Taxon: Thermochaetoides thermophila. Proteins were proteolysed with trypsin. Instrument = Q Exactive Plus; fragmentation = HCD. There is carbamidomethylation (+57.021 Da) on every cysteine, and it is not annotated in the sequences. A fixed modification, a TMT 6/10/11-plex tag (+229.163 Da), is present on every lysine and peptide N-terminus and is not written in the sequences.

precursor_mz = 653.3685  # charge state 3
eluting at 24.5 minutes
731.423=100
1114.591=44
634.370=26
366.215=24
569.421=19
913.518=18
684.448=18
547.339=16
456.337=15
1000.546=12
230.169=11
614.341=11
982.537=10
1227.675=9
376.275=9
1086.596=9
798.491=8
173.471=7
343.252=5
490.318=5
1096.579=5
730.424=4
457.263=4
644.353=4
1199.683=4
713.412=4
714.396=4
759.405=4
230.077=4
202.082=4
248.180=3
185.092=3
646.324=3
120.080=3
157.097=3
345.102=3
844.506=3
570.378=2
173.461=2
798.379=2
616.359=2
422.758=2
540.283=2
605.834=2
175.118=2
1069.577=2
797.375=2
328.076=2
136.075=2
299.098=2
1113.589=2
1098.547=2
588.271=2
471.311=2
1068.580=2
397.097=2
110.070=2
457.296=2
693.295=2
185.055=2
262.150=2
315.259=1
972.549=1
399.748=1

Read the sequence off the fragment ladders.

At charge 3+, a precursor m/z of 653.3685 gives a neutral mass of 1957.084 Da.

y ions read from the C-terminal end; the starting point is water plus a proton (19.018):
y1 376.275: +357.257 = K(+229.16)
y2 490.318: +114.043 = N
y3 547.339: +57.021 = G
y4 634.370: +87.031 = S
y5 731.423: +97.053 = P
y6 844.506: +113.083 = L/I
Whole peptide (MH+) minus the last y ion: 1113.58 = an unassigned stretch

In the b series, reading runs from the N-terminus and begins at a proton (1.007):
b1 343.252: +342.245 = L/I with the terminal +229.16
b2 456.337: +113.085 = L/I
b3 569.421: +113.084 = L/I
b4 684.448: +115.027 = D
b5 798.491: +114.043 = N
b6 913.518: +115.027 = D
b7 1000.546: +87.028 = S
b8 1114.591: +114.045 = N
b9 1227.675: +113.084 = L/I

The assignment is LLLDNDSNLPSGNK, and calculation gives its mass as 1957.089 Da. Note that the steps do not separate L from I.

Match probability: 0.99
Identified fragments: 157.097 [int. PS-CO] | 185.092 [int. PS] | 202.082 [int. SN] | 230.077 [int. DN] | 230.169 [whole tag] | 315.259 [a1] | 343.252 [b1] | 345.102 [int. DND] | 366.215 [y5++] | 376.275 [y1] | 422.758 [y6++] | 456.337 [b2] | 490.318 [y2] | 547.339 [y3] | 569.421 [b3] | 616.359 [y4-H2O] | 634.370 [y4] | 684.448 [b4] | 713.412 [y5-H2O] | 714.396 [y5-NH3] | 731.423 [y5] | 798.491 [b5] | 844.506 [y6] | 913.518 [b6] | 972.549 [a7] | 982.537 [b7-H2O] | 1000.546 [b7] | 1086.596 [a8] | 1096.579 [b8-H2O] | 1114.591 [b8] | 1199.683 [a9] | 1227.675 [b9]